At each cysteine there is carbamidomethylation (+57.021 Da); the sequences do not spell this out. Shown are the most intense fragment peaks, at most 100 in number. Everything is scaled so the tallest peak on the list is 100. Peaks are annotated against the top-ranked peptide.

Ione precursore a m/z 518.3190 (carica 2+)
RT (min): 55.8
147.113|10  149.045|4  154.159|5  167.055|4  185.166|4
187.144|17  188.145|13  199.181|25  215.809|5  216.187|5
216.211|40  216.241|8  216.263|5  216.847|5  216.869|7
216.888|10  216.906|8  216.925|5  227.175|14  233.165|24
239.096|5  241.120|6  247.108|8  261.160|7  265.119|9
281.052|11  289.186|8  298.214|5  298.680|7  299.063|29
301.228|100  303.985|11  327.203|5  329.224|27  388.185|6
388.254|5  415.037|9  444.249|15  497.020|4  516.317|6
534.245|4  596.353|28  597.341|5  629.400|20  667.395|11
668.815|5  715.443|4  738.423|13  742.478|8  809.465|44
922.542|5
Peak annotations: 596.353 -> y6, 298.680 -> y6^2, 667.395 -> y7 +A, 738.423 -> y8 +A, 809.465 -> y9 +A, 922.542 -> y10 +L, 227.175 -> b2 +LL, 298.214 -> b3 +A, 199.181 -> a2, 327.203 -> internal LAAA
Assignment: LLAAAPGLGPR
Confidence in the match: high, 99%
Other possibilities: n/a
Molecular formula: C47H82N14O12; Calculated mass: 1034.6237 Da; Precursor mass error: -0.2 ppm; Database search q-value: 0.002; Protein match: Chromosome X CXorf38 homolog (CXHXorf38, G3X6Y2); Protein's organism: Bos taurus; Neutral mass: 1034.623 Da

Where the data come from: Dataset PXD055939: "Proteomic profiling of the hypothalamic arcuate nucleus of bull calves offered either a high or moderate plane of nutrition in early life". The sample analysed here came from Bos taurus. Recorded for this sample: material: hypothalamic arcuate nucleus. Protease for the digest: trypsin. Setup: Q Exactive HF, HCD.